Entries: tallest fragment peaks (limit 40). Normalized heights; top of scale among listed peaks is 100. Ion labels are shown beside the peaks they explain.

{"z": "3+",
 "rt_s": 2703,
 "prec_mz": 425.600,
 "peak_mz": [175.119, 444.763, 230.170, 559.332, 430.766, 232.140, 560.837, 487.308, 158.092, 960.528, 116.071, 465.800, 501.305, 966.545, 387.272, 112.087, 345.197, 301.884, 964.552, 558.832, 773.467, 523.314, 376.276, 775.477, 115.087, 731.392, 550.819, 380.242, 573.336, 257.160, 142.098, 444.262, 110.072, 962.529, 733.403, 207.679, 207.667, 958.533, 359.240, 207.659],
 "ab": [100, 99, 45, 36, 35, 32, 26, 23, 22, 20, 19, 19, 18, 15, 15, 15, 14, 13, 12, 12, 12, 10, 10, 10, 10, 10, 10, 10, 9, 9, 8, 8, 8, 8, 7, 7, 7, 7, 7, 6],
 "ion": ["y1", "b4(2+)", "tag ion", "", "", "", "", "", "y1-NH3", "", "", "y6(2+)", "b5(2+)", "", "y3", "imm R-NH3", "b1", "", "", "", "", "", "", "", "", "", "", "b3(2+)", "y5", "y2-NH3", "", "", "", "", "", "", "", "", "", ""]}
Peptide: (tmt)-DK(tmt)GEIVR - confident
Modifications: a TMT 6/10/11-plex tag on the N-terminus and a TMT 6/10/11-plex tag on K2 | Monoisotopic mass: 1273.7760 Da | Matched intensity: 49% | Cleavages seen: 6 of 6 | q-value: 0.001 | Source protein: Titin (Ttn, A2ASS6) | Protein positions: 8416-8422 | Neutral mass: 1273.778 Da | Stretches of unproven order: none

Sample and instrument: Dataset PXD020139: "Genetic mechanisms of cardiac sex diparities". Sample source (organism): Mus musculus. Sample conditions: material: heart; mixed conditions: sexes and strains or genotypes in one TMT set; fraction: 3. The protein sample was treated with trypsin for digestion. Acquisition: HCD on Q Exactive HF.